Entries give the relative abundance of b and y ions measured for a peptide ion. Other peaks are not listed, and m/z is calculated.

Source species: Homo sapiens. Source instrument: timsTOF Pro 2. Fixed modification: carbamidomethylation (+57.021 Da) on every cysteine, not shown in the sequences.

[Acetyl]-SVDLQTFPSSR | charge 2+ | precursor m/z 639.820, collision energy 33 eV
229.118	51	b2
344.145	100	b3
349.183	19	y3
446.236	60	y4
585.288	17	b5
593.304	22	y5
822.410	13	y7
930.457	36	b8
935.495	68	y8
1017.489	17	b9
1050.521	51	y9
1149.590	11	y10

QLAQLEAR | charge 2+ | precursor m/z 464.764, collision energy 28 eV
313.187	64	b3
375.199	52	y3
488.283	63	y4
616.341	100	y5
687.378	68	y6
754.409	75	b7
800.462	64	y7

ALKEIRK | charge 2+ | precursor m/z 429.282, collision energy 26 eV
303.214	9	y2
313.223	5	b3
416.298	31	y3
442.266	9	b4
545.341	57	y4
555.350	10	b5
673.436	100	y5
711.451	4	b6
786.520	15	y6

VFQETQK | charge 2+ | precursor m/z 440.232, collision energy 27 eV
247.144	34	b2
275.171	41	y2
375.203	15	b3
376.219	49	y3
504.245	37	b4
505.262	94	y4
605.293	39	b5
633.320	100	y5
733.352	32	b6
780.389	80	y6

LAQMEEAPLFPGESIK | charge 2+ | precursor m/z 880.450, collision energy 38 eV
313.187	40	b3
347.229	21	y3
444.228	27	b4
533.293	41	y5
573.270	28	b5
630.346	81	y6
702.313	51	b6
773.350	51	b7
777.414	23	y7
870.403	21	b8
890.498	20	y8
983.487	16	b9
987.551	100	y9
1058.588	36	y10
1130.555	26	b10
1187.631	12	y11
1316.673	34	y12
1447.714	15	y13

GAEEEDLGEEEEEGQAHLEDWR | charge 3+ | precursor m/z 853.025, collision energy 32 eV
361.198	77	y2
516.194	81	b5
631.221	33	b6
718.352	41	y5
744.305	68	b7
801.326	46	b8
814.353	55	y13++
855.411	64	y6
878.874	46	y14++
907.385	100	y15++
963.927	69	y16++
1021.440	45	y17++
1085.962	56	y18++
1098.938	88	b20++
1150.483	64	y19++
1188.454	40	b11
1498.656	72	y12

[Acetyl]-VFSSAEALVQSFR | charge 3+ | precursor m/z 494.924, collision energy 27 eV
318.677	52	y5++
409.219	42	y3
537.278	19	y4
636.346	100	y5
663.298	52	b6
734.336	28	b7
749.430	69	y6
820.468	26	y7
847.420	6	b8
946.488	5	b9
1074.547	15	b10

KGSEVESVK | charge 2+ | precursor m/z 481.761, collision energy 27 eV
273.156	60	b3
402.198	56	b4
501.267	75	b5
561.324	14	y5
630.309	67	b6
717.341	100	b7
777.399	51	y7
816.410	84	b8
834.420	63	y8

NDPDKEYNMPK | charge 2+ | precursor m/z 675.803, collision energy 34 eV
244.166	100	y2
375.206	59	y3
489.249	44	y4
652.312	66	y5
699.294	62	b6
781.355	21	y6
862.358	56	b7
909.450	13	y7
1107.441	11	b9
1121.530	40	y9

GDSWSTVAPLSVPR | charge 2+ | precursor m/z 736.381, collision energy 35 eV
272.172	16	y2
371.240	22	y3
446.167	42	b4
458.272	44	y4
533.199	26	b5
634.247	35	b6
668.409	38	y6
733.315	23	b7
739.446	100	y7
804.352	14	b8
838.515	39	y8
901.405	21	b9
939.562	27	y9
1014.489	10	b10
1026.594	22	y10
1101.521	12	b11

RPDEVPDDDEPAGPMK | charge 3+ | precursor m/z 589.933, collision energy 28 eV
278.153	31	y2
300.662	34	y6++
375.206	24	y3
432.228	29	y4
462.707	32	b8++
480.211	12	y9++
498.231	91	b4
503.265	20	y5
520.220	32	b9++
537.724	23	y10++
584.741	26	b10++
586.250	83	y11++
597.299	70	b5
600.317	100	y6
633.268	19	b11++
635.785	31	y12++
668.786	20	b12++
729.360	36	y7
809.379	20	b7
844.387	29	y8
924.406	28	b8
959.414	18	y9
1039.433	28	b9
1074.441	30	y10
1168.475	20	b10
1171.494	26	y11
1393.587	17	b13

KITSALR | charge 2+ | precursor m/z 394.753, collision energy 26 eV
242.186	8	b2
288.203	7	y2
359.240	4	y3
446.272	6	y4
501.303	4	b5
547.320	100	y5
614.387	5	b6
660.404	34	y6

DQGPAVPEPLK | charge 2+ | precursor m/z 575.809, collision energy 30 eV
244.093	40	b2
357.250	53	y3
469.204	18	b5
486.292	28	y4
568.273	34	b6
583.345	100	y5
682.413	38	y6
753.451	33	y7
794.368	56	b8
850.503	8	y8
907.525	55	y9